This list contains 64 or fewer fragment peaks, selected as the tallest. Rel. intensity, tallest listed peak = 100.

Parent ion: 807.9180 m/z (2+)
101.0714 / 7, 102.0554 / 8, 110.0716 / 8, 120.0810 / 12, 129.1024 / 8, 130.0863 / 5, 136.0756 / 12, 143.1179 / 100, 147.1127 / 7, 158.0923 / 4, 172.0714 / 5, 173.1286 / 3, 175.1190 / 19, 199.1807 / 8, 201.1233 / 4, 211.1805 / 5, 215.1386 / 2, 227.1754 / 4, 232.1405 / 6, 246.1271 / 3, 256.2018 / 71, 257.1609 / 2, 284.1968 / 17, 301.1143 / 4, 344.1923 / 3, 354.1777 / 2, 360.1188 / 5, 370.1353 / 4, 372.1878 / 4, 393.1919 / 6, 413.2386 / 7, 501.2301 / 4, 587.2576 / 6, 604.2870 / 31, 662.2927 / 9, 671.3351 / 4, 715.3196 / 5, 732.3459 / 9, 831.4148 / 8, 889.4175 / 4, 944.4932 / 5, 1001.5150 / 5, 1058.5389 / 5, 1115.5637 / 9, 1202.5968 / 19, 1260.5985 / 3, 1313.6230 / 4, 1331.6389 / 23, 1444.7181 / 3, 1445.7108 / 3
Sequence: [Carbamidomethyl]-LLESGGGLVQPGGSMR (more likely than not, 80%) or another sequence or form (less likely, 20%)
Assigned peaks:
143.1179 a(1)
256.2018 a(2)
604.2870 y(6)
1331.6389 y(14)
175.1190 y(1)
1202.5968 y(13)
284.1968 b(2)
1115.5637 y(12)
732.3459 y(7)
831.4148 y(8)
102.0554 E immonium
101.0714 Q immonium
413.2386 b(3)
587.2576 y(6)-NH3
393.1919 y(3)
944.4932 y(9)
1001.5150 y(10)
1058.5389 y(11)
172.0714 internal-GGG
715.3196 y(7)-NH3
158.0923 y(1)-NH3
671.3351 b(7)
1313.6230 y(14)-H2O
1445.7108 y(15) 13C
1444.7181 y(15)

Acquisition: organism=Rattus norvegicus. Sample conditions: method: nanoLC-MS/MS, data-dependent acquisition, label-free. Proteolytic enzyme: trypsin.